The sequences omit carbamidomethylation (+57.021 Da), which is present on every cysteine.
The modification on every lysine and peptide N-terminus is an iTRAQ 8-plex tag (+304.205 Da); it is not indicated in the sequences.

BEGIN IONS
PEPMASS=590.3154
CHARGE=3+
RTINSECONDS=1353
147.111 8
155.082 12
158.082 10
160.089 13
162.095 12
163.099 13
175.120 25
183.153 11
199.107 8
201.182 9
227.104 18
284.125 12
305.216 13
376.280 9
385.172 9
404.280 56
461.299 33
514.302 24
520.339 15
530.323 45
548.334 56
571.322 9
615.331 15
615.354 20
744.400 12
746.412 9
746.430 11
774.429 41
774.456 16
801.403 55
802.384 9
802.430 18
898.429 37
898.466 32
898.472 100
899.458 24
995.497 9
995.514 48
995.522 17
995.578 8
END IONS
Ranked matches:
1. VGSPEPPGETPIER (confidence 99%)
Chemical formula: C70[13C]7H125N20[15N]O26; Theoretical neutral mass: 1767.9310 Da; Error: -3.7 ppm; Backbone bonds with an ion: 10 of 13; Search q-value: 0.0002
Peak assignments: 155.08 is int(PG) | 175.12 is y1 | 199.11 is int(TP) | 227.10 is int(PE) | 284.13 is int(PGE) | 376.28 is a1 | 385.17 is int(PGET) | 404.28 is b1 | 461.30 is b2 | 514.30 is y4 | 520.34 is a3 | 530.32 is b3-H2O | 548.33 is b3 | 615.35 is y5 | 744.40 is y6 | 746.43 is a5 | 774.43 is b5 | 801.40 is y7 | 898.47 is y8 | 995.51 is y9

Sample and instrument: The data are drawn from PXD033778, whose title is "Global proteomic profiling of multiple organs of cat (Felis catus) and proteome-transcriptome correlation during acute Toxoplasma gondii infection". Sample source (organism): Felis catus. Sample details: time: 7 days post-infection. The proteins had been digested by trypsin. Tandem mass spectra were obtained on TripleTOF 5600.